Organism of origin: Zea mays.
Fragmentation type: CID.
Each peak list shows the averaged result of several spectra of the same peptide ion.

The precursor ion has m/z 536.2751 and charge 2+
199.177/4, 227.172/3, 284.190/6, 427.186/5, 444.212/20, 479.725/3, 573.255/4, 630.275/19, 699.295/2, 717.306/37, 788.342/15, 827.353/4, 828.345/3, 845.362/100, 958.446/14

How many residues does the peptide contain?
It has 11 residues.

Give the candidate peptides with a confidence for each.
LLGASGEPGDR - near certain, 99%

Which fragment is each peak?
a2 199.177; b2 227.172; b3 284.190; y4-NH3 427.186; y4 444.212; y10++ 479.725; y5 573.255; y6 630.275; y7-H2O 699.295; y7 717.306; y8 788.342; y9-H2O 827.353; y9-H2O iso1 828.345; y9 845.362; y10 958.446

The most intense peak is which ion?
m/z 845.362, ion y9, the last 9 residues (GASGEPGDR), charge 1+.

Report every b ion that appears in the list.
b2 and b3.

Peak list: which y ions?
y4, y5, y6, y7, y8, y9 and y10.

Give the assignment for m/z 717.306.
mz=717.306; ion=y7; description=the last 7 residues (SGEPGDR), charge 1+